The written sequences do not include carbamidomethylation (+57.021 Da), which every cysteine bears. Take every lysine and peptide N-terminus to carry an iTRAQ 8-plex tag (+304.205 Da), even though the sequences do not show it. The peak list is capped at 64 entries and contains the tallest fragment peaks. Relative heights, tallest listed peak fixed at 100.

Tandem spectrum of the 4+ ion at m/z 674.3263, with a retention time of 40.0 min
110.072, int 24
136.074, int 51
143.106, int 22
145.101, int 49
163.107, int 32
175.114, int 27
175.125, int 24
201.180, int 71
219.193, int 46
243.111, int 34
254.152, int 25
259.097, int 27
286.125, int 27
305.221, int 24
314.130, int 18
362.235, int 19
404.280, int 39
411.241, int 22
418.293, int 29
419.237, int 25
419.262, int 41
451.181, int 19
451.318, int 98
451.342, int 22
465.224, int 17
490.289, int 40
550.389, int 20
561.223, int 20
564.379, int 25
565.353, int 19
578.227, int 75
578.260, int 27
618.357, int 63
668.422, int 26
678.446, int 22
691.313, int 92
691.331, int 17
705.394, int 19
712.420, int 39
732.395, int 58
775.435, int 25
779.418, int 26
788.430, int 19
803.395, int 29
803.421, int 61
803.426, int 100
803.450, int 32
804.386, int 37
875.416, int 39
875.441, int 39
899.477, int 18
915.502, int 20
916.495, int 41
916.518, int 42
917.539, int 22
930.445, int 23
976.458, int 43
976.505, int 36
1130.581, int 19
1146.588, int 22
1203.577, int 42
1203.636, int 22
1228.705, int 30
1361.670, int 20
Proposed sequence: NAQNAILSGCSAGGLTAILQCDR
Confidence: 99%
Monoisotopic mass: 2693.3532 Da | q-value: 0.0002 | Residues whose order the peaks leave open: L7-C10, S11-A12, G14-L15, Q20-D22
Annotated peaks:
b5: 803.43
y5: 691.31
y4: 578.23
b3: 618.36
b4: 732.40
b6: 916.52
b1: 419.26
b2: 490.29
y7: 875.44
y6: 804.39
y8: 976.51
y1: 175.11
a5: 775.44
y10: 1146.59
y11: 1203.64
y4-NH3: 561.22
y13: 1361.67
b6-NH3: 899.48

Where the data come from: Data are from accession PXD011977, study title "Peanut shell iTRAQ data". The sample is from Arachis hypogaea. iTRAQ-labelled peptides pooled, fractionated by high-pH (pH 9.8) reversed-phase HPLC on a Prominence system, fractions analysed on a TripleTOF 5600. The sample: run type: fraction series; material: shell; extract: high-pH reversed-phase peptide fraction; itraq channels: mixed treatment conditions. The enzyme used for digestion was trypsin. The mass spectrometer used for acquisition was TripleTOF 5600.